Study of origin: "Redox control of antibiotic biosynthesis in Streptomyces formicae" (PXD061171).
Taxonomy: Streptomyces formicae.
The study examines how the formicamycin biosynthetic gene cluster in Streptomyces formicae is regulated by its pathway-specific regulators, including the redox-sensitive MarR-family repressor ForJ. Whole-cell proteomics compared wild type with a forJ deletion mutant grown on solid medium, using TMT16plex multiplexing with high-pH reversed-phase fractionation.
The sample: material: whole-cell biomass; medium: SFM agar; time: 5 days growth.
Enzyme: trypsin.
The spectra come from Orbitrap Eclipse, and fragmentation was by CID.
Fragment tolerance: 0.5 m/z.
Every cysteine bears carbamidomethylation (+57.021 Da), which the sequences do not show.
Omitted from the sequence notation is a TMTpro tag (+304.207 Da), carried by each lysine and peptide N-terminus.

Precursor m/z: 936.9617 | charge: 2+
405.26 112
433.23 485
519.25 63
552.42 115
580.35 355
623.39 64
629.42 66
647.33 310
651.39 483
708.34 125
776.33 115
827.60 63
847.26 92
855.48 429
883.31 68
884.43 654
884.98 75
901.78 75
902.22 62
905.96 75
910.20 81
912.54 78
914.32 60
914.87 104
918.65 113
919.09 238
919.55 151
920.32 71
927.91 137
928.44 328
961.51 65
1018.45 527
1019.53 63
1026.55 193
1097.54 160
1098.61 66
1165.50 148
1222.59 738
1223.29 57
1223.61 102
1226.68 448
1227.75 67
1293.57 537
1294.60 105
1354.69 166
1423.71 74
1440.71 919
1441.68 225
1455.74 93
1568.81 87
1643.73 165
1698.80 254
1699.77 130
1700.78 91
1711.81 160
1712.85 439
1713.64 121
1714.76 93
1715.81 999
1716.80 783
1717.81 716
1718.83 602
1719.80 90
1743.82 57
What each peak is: 519.25 -> y4, 647.33 -> y5, 776.33 -> y6, 847.26 -> y7, 961.51 -> y8, 1018.45 -> y9, 1165.50 -> y10, 1222.59 -> y11, 1293.57 -> y12, 1440.71 -> y13, 433.23 -> b1, 580.35 -> b2, 651.39 -> b3, 708.34 -> b4, 855.48 -> b5, 912.54 -> b6, 1026.55 -> b7, 1097.54 -> b8, 1226.68 -> b9, 1354.69 -> b10, 1455.74 -> b11, 1698.80 -> b13, 629.42 -> y5-18, 1423.71 -> y13-17, 405.26 -> a1, 552.42 -> a2, 623.39 -> a3, 827.60 -> a5, 928.44 -> parent-18^2+, 1019.53 -> y9 M+1, 1098.61 -> b8 M+1, 1227.75 -> b9 M+1, 1294.60 -> y12 M+1, 1441.68 -> y13 M+1, 1699.77 -> b13 M+1
Best candidate: QFAGFGNAEQTNER - confident
Precursor error: +0.1 ppm | Bonds covered: 12 of 13 | Neutral mass: 1871.909 Da